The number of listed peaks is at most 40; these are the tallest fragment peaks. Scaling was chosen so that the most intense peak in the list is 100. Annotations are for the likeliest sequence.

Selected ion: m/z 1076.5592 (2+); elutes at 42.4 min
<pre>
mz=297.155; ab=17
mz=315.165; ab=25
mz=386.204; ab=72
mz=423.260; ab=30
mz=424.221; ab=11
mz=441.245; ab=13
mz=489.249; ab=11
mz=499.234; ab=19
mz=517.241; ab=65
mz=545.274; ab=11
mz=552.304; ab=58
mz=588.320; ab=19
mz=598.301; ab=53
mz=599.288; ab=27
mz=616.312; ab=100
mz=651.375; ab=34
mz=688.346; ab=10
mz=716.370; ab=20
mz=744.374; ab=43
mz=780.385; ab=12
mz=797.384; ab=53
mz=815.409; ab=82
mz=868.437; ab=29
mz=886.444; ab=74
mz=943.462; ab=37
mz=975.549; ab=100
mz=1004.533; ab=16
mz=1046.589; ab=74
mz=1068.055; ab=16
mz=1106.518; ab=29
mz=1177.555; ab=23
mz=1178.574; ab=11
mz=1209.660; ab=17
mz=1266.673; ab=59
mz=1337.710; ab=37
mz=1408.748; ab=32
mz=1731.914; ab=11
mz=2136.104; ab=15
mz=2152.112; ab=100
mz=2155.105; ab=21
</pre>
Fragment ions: 423.260 (y3 +YLK) | 552.304 (y4 +E) | 651.375 (y5 +V) | 975.549 (y8 +PQV) | 1046.589 (y9 +A) | 1209.660 (y10 +Y) | 1266.673 (y11 +G) | 1337.710 (y12 +A) | 1408.748 (y13 +A) | 315.165 (b3 +NTV) | 386.204 (b4 +A) | 517.241 (b5 +M) | 616.312 (b6 +V) | 744.374 (b7 +Q) | 815.409 (b8 +A) | 886.444 (b9 +A) | 943.462 (b10 +G) | 1106.518 (b11 +Y) | 1177.555 (b12 +A) | 297.155 (b3-H2O) | 499.234 (b5-H2O) | 598.301 (b6-H2O) | 599.288 (b6-NH3) | 868.437 (b9-H2O) | 489.249 (a5) | 588.320 (a6) | 1068.055 (parent-NH3^2) | 2152.112 (parent)
Shortlist: {"NTVAMVQAAGYAPQVVEYLK": "high"}
Modifications: none; Intensity explained: 86%; Bond coverage: 13 of 19; Source protein: Arsenate reductase (CCNA_01571, A0A0H3C8A8); Protein's organism: Caulobacter vibrioides; Neutral mass: 2151.104 Da

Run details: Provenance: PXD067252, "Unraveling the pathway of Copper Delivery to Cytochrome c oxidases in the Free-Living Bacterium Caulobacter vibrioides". Organism of origin: Caulobacter vibrioides NA1000. Conditions of this sample: strain: NA1000; material: whole cells. The proteins had been digested by trypsin. MS/MS acquired on timsTOF Pro.